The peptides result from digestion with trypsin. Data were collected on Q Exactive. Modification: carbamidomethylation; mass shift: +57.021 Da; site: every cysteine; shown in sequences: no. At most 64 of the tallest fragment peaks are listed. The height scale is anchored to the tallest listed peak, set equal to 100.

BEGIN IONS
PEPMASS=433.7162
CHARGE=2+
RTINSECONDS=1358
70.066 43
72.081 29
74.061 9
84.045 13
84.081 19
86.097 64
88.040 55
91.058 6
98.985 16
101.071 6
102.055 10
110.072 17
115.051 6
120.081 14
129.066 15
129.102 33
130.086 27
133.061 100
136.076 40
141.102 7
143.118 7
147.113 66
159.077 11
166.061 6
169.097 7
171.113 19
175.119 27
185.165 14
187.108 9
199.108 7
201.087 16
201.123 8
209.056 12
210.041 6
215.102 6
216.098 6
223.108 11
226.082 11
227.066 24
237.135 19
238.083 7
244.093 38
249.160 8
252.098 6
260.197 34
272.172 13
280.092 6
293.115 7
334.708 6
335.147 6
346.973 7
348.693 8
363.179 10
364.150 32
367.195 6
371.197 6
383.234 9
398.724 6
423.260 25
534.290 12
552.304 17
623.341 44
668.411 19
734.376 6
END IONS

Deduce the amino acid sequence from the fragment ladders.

The precursor m/z of 433.7162 at charge 2+ translates to a neutral mass of 865.418 Da.

y series, read from the C-terminus, starting from water plus a proton (19.018):
y1 147.113: +128.095 = K
y2 260.197: +113.084 = L/I
y3 423.260: +163.063 = Y
y4 552.304: +129.044 = E
y5 623.341: +71.037 = A
From the end of the y ladder to the whole peptide (MH+): 243.08 = a gap, perhaps D + Q, or E + N, or G + W

From these steps alone: <gap 243.08>AEYLK. Each L may be isoleucine.

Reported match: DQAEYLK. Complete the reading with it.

243.08 Da is DQ, whose residues add up to 243.086.
Total: 865.418 Da calculated, 865.418 Da from the precursor.

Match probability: 99%
Ion assignments: 147.113 = y1, 260.197 = y2, 423.260 = y3, 552.304 = y4, 623.341 = y5, 244.093 = b2, 129.102 = y1-H2O, 130.086 = y1-NH3, 534.290 = y4-H2O, 734.376 = y6-NH3, 367.195 = y6-H2O 2+, 226.082 = b2-H2O, 227.066 = b2-NH3, 88.040 = a1, 216.098 = a2, 201.087 = internal-AE, 293.115 = internal-EY, 364.150 = internal-AEY, 84.045 = E-H2O immonium, 84.081 = K-NH3 immonium, 86.097 = L/I immonium, 101.071 = Q immonium, 102.055 = E immonium, 136.076 = Y immonium